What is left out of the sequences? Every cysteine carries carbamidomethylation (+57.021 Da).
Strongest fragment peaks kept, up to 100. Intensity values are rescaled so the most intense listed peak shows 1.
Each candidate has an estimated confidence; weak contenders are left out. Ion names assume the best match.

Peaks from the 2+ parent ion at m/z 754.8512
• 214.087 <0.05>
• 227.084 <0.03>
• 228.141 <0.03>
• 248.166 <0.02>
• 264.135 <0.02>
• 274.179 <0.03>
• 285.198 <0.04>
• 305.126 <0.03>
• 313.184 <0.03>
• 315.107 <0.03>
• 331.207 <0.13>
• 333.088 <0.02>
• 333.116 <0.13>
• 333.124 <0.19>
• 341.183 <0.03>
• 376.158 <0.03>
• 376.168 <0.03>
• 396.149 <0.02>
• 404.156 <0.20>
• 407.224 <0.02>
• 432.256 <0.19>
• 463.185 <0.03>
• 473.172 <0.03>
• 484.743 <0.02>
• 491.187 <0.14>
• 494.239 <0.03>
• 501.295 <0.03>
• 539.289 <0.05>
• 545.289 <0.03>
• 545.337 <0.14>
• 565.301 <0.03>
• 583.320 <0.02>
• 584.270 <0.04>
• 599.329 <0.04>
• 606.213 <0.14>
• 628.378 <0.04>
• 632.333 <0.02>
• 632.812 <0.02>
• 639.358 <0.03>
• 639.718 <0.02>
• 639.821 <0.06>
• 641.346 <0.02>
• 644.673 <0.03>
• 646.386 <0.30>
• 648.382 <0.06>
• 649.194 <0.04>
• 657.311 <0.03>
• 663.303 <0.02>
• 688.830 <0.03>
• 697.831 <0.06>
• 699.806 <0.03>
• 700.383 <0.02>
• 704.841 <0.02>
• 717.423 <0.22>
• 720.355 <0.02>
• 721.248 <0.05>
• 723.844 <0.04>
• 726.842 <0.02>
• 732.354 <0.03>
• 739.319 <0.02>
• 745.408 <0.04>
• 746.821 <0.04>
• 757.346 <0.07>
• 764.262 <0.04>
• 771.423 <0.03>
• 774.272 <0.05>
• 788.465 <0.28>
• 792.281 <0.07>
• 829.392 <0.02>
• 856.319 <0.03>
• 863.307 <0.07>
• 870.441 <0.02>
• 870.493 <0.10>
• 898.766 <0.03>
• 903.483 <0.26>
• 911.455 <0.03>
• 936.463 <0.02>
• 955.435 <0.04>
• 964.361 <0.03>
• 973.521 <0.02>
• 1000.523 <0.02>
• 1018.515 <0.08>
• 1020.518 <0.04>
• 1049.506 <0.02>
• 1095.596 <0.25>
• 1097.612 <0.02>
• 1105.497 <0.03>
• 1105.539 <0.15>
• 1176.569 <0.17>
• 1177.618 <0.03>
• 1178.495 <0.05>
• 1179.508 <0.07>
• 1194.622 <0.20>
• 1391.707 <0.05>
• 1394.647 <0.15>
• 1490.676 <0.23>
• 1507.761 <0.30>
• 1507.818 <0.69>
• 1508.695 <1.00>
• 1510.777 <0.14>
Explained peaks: a3 305.126; b3-H2O 315.107; y3 331.207; b3 333.116; a4 376.158; b4 404.156; y4 432.256; b5-H2O 473.172; b5 491.187; y5 545.337; b6 606.213; y6-H2O 628.378; y6 646.386; y13-H2O++ 688.830; y13++ 697.831; y7 717.423; b7 721.248; y8-NH3 771.423; b8-H2O 774.272; y8 788.465; b8 792.281; b9 863.307; y9 903.483; b10 964.361; y10 1018.515; y11 1105.539; y12 1176.569; b12 1178.495; b12 13C 1179.508; y13 1394.647; precursor 1508.695
Putative peptide: GGW[+31.9898]ASDDAATLTGVR
Probability correct: 0.70
Other possibilities: GGW[+31.9898]ASDDAATITGVR (0.15)
These differ only by I and L, which have the same mass.

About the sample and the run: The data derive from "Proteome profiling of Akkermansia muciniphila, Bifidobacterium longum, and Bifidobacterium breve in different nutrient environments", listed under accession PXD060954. The material is from Akkermansia muciniphila ATCC BAA-835. Sample conditions: strain: ATCC BAA-835; treatment: monoculture; medium: BHI base medium; material: cell pellet; time: 24 h. The digest was prepared with trypsin. Data were collected on timsTOF Pro.